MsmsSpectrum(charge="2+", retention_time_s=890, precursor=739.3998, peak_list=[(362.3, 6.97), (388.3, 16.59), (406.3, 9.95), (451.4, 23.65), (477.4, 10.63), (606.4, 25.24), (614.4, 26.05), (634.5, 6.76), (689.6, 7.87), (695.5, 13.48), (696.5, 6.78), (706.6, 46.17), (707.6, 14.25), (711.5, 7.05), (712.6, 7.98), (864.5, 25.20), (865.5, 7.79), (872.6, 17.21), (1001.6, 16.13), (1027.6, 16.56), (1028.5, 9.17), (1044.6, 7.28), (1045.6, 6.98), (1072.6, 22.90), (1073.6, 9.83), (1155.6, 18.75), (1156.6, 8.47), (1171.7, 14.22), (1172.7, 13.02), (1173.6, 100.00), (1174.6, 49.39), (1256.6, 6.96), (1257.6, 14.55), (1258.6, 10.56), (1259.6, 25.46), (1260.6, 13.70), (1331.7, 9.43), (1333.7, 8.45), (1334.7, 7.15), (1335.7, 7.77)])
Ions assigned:
| m/z | ion |
|---|---|
| 451.4 | y1 |
| 614.4 | y2 |
| 872.6 | y4 |
| 1001.6 | y5 |
| 1072.6 | y6 |
| 406.3 | b1 |
| 477.4 | b2 |
| 606.4 | b3 |
| 864.5 | b5 |
| 1027.6 | b6 |
| 865.5 | b5 isotope |
| 1028.5 | b6 isotope |
| 1073.6 | y6 isotope |
Proposed sequence: (+304.21)-TAEEEYK(+304.21)
How sure: 99%
Chemical formula: C51[13C]14H104N14[15N]2O22; Precursor error: -4.8 ppm; Share of listed intensity explained: 33%; Backbone bonds with an ion: 5 of 6; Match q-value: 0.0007; Neutral mass: 1476.785 Da; Residues the ladder does not order: none

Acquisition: Origin (species): Rattus rattus. The sample: material: INS-1E insulinoma cells; strain: INS-1E. The protein sample was treated with trypsin for digestion. Instrument and fragmentation method: LTQ Orbitrap Velos, CID. Low-resolution MS/MS; allow 0.5 m/z on fragment masses.